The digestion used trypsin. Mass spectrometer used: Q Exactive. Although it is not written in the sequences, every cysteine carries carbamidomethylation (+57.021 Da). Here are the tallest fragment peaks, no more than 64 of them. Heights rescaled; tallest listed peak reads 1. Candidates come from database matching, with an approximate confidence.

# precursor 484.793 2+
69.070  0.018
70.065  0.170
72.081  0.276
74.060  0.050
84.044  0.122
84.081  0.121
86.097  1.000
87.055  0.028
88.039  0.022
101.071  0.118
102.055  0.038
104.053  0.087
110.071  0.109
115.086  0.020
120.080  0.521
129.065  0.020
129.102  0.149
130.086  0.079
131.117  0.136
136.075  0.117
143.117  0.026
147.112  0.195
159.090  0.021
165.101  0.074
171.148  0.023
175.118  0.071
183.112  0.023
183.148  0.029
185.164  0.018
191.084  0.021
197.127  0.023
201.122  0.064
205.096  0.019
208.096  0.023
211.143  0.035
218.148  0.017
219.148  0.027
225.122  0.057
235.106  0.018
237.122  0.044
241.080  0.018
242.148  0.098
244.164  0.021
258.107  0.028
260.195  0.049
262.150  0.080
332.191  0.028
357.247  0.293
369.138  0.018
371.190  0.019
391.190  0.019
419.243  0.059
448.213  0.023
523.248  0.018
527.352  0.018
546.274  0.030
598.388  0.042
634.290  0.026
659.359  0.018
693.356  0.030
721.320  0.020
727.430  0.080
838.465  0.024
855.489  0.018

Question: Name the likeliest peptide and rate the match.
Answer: IQEAGIPLK, 99%

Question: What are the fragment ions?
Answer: y1 at 147.112, y2 at 260.195, y3 at 357.247, y5 at 527.352, y6 at 598.388, y7 at 727.430, y8 at 855.489, b2 at 242.148, b3 at 371.190, y1-H2O at 129.102, y1-NH3 at 130.086, y8-NH3 at 838.465, y8-H2O++ at 419.243, b2-NH3 at 225.122, int AG at 129.065, int IP-CO at 183.148, int IP at 211.143, int QE at 258.107, imm. P at 70.065, imm. E-H2O at 84.044, imm. K-NH3 at 84.081, imm. L/I at 86.097, imm. Q at 101.071, imm. E at 102.055

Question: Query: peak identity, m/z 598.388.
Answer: What appears at m/z 598.388 is y6, namely the last 6 residues (AGIPLK), charge 1+.

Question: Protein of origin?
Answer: Angiotensinogen (AGT, A0A671TR53), residues 425 to 433.

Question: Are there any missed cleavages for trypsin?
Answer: No site was missed.

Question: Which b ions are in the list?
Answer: b2 and b3.